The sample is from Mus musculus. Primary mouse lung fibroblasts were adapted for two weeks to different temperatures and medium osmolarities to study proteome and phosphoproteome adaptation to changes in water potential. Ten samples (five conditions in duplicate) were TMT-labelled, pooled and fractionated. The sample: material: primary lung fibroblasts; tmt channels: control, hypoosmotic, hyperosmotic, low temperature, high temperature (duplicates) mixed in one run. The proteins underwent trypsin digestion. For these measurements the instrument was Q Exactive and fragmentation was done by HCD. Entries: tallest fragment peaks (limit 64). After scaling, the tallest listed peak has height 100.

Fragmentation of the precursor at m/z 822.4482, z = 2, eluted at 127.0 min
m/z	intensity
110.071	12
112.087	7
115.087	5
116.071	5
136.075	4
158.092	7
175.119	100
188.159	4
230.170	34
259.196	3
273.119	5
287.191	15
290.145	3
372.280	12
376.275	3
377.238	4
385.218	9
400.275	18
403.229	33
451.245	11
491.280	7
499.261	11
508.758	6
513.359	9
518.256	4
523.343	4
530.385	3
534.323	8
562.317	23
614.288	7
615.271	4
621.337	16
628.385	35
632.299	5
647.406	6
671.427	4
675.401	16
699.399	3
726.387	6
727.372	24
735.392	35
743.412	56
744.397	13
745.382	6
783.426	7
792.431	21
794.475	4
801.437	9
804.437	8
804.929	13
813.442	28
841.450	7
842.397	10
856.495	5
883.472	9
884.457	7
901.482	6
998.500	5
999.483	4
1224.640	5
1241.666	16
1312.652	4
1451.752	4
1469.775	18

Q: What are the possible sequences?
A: [TMT6plex]-GLLDDLRNDLDR - 99%

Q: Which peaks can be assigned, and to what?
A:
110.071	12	unknown
112.087	7	immonium R-NH3
115.087	5	unknown
116.071	5	unknown
136.075	4	unknown
158.092	7	y1-NH3
175.119	100	y1
188.159	4	unknown
230.170	34	intact tag
259.196	3	a1
273.119	5	y2-NH3
287.191	15	b1
290.145	3	y2
372.280	12	a2
376.275	3	unknown
377.238	4	unknown
385.218	9	y3-H2O
400.275	18	b2
403.229	33	y3
451.245	11	y7^2
491.280	7	unknown
499.261	11	int DLRN
508.758	6	y8^2
513.359	9	b3
518.256	4	y4
523.343	4	unknown
530.385	3	unknown
534.323	8	unknown
562.317	23	unknown
614.288	7	y5-H2O
615.271	4	y5-NH3
621.337	16	b9^2
628.385	35	b4
632.299	5	y5
647.406	6	unknown
671.427	4	unknown
675.401	16	unknown
699.399	3	unknown
726.387	6	b11-H2O^2
727.372	24	unknown
735.392	35	b11^2
743.412	56	b5
744.397	13	unknown
745.382	6	unknown
783.426	7	unknown
792.431	21	unknown
794.475	4	unknown
801.437	9	unknown
804.437	8	unknown
804.929	13	unknown
813.442	28	precursor-H2O^2
841.450	7	unknown
842.397	10	unknown
856.495	5	b6
883.472	9	y7-H2O
884.457	7	y7-NH3
901.482	6	y7
998.500	5	y8-H2O
999.483	4	y8-NH3
1224.640	5	b9-NH3
1241.666	16	b9
1312.652	4	unknown
1451.752	4	unknown
1469.775	18	b11

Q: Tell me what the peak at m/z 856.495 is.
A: m/z 856.495 = b6; the first 6 residues (GLLDDL), charge 1+.